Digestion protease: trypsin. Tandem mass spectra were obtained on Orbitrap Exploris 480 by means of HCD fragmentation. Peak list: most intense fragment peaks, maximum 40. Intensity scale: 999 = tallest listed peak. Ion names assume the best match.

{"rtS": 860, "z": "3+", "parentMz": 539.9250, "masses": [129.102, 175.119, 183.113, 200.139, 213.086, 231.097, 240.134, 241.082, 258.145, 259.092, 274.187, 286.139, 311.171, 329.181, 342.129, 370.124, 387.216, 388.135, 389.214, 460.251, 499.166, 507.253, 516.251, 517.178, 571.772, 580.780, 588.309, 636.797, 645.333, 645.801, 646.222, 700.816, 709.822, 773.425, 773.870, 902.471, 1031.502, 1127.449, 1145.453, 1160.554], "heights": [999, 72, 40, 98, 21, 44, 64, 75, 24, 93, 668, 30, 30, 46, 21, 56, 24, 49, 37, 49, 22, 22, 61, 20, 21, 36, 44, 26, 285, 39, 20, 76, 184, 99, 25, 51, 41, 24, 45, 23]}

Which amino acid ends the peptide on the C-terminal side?
R, that is, arginine.

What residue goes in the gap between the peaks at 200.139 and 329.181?
Gap 129.042: glutamate (E), residue mass 129.043.

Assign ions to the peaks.
175.119: y1 | 274.187: y2 | 389.214: y3 | 460.251: y4 | 588.309: y5 | 645.333: y6 | 773.425: y7 | 387.216: y7²⁺ | 902.471: y8 | 1031.502: y9 | 1160.554: y10 | 580.780: y10²⁺ | 709.822: y12²⁺ | 773.870: y13²⁺ | 516.251: y13³⁺ | 200.139: b2 | 329.181: b3 | 507.253: y9-H2O²⁺ | 571.772: y10-H2O²⁺ | 700.816: y12-H2O²⁺ | 183.113: b2-NH3 | 311.171: b3-H2O | 231.097: internal EE-CO | 240.134: internal KE-H2O | 241.082: internal EE-H2O | 258.145: internal KE | 259.092: internal EE | 286.139: internal ADV | 370.124: internal EEE-H2O | 388.135: internal EEE | 517.178: internal EEEE

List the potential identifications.
1) AKEEEEEKGQADVR, 99%